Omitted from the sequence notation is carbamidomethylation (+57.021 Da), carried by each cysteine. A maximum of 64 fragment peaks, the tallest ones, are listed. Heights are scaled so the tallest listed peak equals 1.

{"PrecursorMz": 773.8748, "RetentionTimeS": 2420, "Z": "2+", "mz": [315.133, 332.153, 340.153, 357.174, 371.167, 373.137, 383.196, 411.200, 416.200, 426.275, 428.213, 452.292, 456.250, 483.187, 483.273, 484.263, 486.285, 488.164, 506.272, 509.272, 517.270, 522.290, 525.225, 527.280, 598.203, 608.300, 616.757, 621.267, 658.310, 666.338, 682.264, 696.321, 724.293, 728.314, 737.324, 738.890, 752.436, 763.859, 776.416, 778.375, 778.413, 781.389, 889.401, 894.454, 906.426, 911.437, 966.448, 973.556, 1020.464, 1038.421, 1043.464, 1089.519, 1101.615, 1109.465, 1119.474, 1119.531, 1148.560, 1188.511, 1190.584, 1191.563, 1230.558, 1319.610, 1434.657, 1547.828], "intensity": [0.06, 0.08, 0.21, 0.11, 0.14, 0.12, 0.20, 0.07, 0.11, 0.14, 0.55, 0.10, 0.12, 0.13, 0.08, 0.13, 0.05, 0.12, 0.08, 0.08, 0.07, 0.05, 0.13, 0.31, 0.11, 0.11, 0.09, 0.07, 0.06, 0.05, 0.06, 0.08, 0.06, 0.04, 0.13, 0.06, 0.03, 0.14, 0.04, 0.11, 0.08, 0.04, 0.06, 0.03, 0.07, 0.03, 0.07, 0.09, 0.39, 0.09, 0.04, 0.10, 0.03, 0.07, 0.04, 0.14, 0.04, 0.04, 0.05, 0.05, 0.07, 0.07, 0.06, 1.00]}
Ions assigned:
* 906.426 = y7
* 1020.464 = y8 +N
* 1119.531 = y9 +V
* 1190.584 = y10 +A
* 1319.610 = y11 +E
* 357.174 = b3 +LNE
* 428.213 = b4 +A
* 527.280 = b5 +V
* 889.401 = y7-NH3
* 340.153 = b3-NH3
* 509.272 = b5-H2O
* 373.137 = NEE internal
Sequence: LNEAVNEEWLSDK (probable)
Elemental formula: C67H103N17O25
Bond coverage: 5 of 12
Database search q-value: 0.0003
Order not shown by the fragments: L1-N2, E7-K13

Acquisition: This sample is of Chlamydomonas reinhardtii origin. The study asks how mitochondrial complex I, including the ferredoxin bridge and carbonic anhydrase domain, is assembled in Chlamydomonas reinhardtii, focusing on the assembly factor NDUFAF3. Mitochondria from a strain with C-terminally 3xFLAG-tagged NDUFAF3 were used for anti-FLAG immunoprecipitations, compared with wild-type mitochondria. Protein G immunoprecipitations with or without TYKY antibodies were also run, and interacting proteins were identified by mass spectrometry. Conditions of this sample: material: purified mitochondria; extract: immunoprecipitation eluate. The peptides result from digestion with trypsin. Source instrument: Q Exactive.